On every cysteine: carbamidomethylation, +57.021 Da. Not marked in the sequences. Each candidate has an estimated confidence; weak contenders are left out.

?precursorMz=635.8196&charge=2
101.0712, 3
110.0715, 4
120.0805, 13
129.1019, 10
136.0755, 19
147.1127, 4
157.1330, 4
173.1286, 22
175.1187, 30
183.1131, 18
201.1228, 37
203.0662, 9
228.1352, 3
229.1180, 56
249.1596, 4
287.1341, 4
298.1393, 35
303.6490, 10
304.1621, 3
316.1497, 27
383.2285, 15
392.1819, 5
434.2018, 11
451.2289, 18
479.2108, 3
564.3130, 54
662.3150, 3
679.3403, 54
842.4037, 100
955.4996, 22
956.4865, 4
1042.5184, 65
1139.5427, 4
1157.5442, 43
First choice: IDSLYDIFER
ID confidence: 99%
Also possible: n/a
Elemental formula: C58H87N13O19
Backbone bonds with an ion: 9 of 9
Protein: Septation ring formation regulator EzrA (ezrA, Q8DTQ3)
Order not fixed by the main ion series: none
Interpreted peaks:
101.0712, 3 "n/a"
110.0715, 4 "n/a"
120.0805, 13 "imm(F)"
129.1019, 10 "n/a"
136.0755, 19 "imm(Y)"
147.1127, 4 "n/a"
157.1330, 4 "n/a"
173.1286, 22 "n/a"
175.1187, 30 "y1"
183.1131, 18 "n/a"
201.1228, 37 "a2"
203.0662, 9 "int(DS)"
228.1352, 3 "n/a"
229.1180, 56 "b2"
249.1596, 4 "n/a"
287.1341, 4 "y2-NH3"
298.1393, 35 "b3-H2O"
303.6490, 10 "n/a"
304.1621, 3 "y2"
316.1497, 27 "b3"
383.2285, 15 "n/a"
392.1819, 5 "int(LYD)"
434.2018, 11 "y3-NH3"
451.2289, 18 "y3"
479.2108, 3 "int(DSLY)"
564.3130, 54 "y4"
662.3150, 3 "y5-NH3"
679.3403, 54 "y5"
842.4037, 100 "y6"
955.4996, 22 "n/a"
956.4865, 4 "n/a"
1042.5184, 65 "y8"
1139.5427, 4 "y9-H2O"
1157.5442, 43 "y9"

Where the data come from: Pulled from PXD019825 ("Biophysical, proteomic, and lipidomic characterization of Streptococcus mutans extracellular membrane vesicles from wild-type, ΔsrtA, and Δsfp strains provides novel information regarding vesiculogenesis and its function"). The sample was sourced from Streptococcus mutans serotype C. The sample: material: cytoplasmic membrane; medium: Terleckyj defined medium; genotype: sfp deletion. Enzyme used for proteolysis: trypsin. These spectra were measured on Q Exactive HF.